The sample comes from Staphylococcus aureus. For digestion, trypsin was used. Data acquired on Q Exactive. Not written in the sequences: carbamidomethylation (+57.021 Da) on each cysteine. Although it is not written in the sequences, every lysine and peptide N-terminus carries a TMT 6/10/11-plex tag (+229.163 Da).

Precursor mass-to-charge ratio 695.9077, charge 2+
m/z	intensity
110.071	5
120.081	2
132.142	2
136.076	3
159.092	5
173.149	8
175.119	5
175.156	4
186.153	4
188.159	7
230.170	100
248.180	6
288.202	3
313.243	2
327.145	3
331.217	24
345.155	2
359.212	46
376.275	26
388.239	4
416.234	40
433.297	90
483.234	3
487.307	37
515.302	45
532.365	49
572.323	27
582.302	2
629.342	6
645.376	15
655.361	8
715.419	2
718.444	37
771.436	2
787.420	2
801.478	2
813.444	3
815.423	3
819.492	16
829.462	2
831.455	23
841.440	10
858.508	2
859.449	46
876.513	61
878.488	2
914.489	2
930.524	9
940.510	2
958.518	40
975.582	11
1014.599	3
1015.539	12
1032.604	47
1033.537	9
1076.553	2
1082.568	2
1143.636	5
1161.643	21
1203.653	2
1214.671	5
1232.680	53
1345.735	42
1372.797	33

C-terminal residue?
K, that is, lysine.

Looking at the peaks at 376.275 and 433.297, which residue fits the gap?
Gap: 57.022 | Match: glycine (G) | Residue mass: 57.021

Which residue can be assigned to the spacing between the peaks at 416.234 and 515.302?
gap=99.068; residue=valine (V); residue mass=99.068

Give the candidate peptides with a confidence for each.
- EGVGTWVGK (99%)

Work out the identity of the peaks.
159.092 -> imm W | 230.170 -> intact tag | 327.145 -> int. GTW-H2O | 331.217 -> a1+ | 345.155 -> int. GTW | 359.212 -> b1+ | 376.275 -> y1+ | 388.239 -> a2+ | 416.234 -> b2+ | 433.297 -> y2+ | 487.307 -> a3+ | 515.302 -> b3+ | 532.365 -> y3+ | 572.323 -> b4+ | 655.361 -> b5-H2O+ | 718.444 -> y4+ | 801.478 -> y5-H2O+ | 819.492 -> y5+ | 831.455 -> a6+ | 841.440 -> b6-H2O+ | 858.508 -> y6-H2O+ | 859.449 -> b6+ | 876.513 -> y6+ | 930.524 -> a7+ | 940.510 -> b7-H2O+ | 958.518 -> b7+ | 975.582 -> y7+ | 1014.599 -> y8-H2O+ | 1015.539 -> b8+ | 1032.604 -> y8+